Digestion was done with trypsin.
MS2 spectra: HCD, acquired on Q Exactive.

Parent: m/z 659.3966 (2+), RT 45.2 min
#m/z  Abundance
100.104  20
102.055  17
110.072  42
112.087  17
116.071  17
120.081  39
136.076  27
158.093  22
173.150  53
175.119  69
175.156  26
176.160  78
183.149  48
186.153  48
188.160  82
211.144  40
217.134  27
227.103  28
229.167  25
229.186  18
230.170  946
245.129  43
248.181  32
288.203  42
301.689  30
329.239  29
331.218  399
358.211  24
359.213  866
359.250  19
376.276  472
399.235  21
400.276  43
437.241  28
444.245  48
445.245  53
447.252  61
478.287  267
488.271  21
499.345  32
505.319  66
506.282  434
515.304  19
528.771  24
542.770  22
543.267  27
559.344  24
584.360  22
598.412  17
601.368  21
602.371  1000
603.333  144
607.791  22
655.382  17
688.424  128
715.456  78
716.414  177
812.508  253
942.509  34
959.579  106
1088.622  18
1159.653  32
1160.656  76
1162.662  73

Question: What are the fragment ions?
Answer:
102.06,imm(E)
120.08,imm(F)
183.15,internal PL-CO
211.14,internal PL
217.13,internal FP-CO
227.10,internal PE
230.17,whole tag
245.13,internal FP
331.22,a1
358.21,internal FPL
359.21,b1
359.25,y1-NH3
376.28,y1
437.24,internal PLPE
478.29,a2
488.27,b2-H2O
505.32,y2
506.28,b2
584.36,y3-H2O
602.37,y3
603.33,b3
688.42,a4
715.46,y4
716.41,b4
812.51,y5
942.51,b6
959.58,y6

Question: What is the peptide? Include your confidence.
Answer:
1. (+229.16)-EFPLPEK(+229.16)	99%

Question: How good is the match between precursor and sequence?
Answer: From the calculated m/z, 659.3946, an error of +3.1 ppm follows.

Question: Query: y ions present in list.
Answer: y1, y2, y3, y4, y5 and y6.

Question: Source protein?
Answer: von Willebrand factor A domain-containing protein 8 (Vwa8, Q8CC88), residues 1038 to 1044.